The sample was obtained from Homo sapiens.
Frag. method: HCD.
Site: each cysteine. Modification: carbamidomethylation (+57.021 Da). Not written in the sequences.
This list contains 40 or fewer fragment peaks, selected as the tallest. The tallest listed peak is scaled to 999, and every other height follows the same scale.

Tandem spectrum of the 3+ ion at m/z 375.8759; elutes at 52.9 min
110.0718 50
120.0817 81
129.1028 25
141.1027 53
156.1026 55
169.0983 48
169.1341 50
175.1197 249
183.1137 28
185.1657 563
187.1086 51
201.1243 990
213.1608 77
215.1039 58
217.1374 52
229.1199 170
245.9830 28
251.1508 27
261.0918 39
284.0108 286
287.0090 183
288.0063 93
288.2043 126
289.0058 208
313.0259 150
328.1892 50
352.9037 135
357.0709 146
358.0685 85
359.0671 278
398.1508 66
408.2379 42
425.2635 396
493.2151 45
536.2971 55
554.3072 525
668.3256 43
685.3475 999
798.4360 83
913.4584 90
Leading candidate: LVDIMEHLR 99%
Error: +4.1 ppm; Intensity explained: 70%; Cleavages seen: 7 of 8; Taxon: Homo sapiens; Precursor neutral mass: 1124.606 Da; Stretches of unproven order: L1-V2
Fragment matches: 110.0718 immonium H; 175.1197 y1; 185.1657 a2; 187.1086 internal VD-CO; 201.1243 internal DI-CO; 213.1608 b2; 215.1039 internal VD; 229.1199 internal DI; 251.1508 internal HL; 261.0918 internal ME; 288.2043 y2; 328.1892 b3; 398.1508 internal MEH; 408.2379 y3-NH3; 425.2635 y3; 536.2971 y4-H2O; 554.3072 y4; 668.3256 y5-NH3; 685.3475 y5; 798.4360 y6; 913.4584 y7